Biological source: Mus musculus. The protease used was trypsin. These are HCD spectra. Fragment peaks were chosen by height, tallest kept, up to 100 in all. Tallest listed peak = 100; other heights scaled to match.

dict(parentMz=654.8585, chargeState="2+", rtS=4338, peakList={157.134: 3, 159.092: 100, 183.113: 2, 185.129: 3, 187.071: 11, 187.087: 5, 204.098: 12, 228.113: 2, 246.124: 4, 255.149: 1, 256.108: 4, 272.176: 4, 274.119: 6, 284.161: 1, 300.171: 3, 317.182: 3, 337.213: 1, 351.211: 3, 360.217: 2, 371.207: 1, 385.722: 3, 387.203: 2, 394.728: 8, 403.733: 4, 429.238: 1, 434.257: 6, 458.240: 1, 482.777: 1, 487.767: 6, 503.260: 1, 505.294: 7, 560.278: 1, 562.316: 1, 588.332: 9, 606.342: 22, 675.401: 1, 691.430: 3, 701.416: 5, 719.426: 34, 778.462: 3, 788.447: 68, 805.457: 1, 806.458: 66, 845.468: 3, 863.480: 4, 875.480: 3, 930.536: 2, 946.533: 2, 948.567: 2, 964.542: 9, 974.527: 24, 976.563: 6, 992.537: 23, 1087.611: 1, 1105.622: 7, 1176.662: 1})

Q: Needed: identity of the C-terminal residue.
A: That is asparagine (N).

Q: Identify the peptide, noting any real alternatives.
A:
- [+304.2071]-EATLSWLAN [99%]

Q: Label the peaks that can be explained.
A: imm. W = 159.092; b5-H2O = 788.447; b5 = 806.458; b4 = 719.426; b6-H2O = 974.527; b6 = 992.537; b3 = 606.342; y2 = 204.098; y2-NH3 = 187.071; b3-H2O = 588.332; a6 = 964.542; b2 = 505.294; b7 = 1105.622; b1 = 434.257; internal SW = 274.119; b4-H2O = 701.416; internal WL-CO = 272.176; internal SW-H2O = 256.108; internal SW-CO = 246.124; internal LA = 185.129; internal WL = 300.171; internal LA-CO = 157.134; a5 = 778.462; a4 = 691.430; y3 = 317.182; internal LSW = 387.203; b7-H2O = 1087.611; b8 = 1176.662; internal WLA = 371.207; internal SWLA = 458.240; y4 = 503.260

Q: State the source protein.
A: Protein furry homolog (Fry, E9Q8I9), residues 2798 to 2806.

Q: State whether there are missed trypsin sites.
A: None.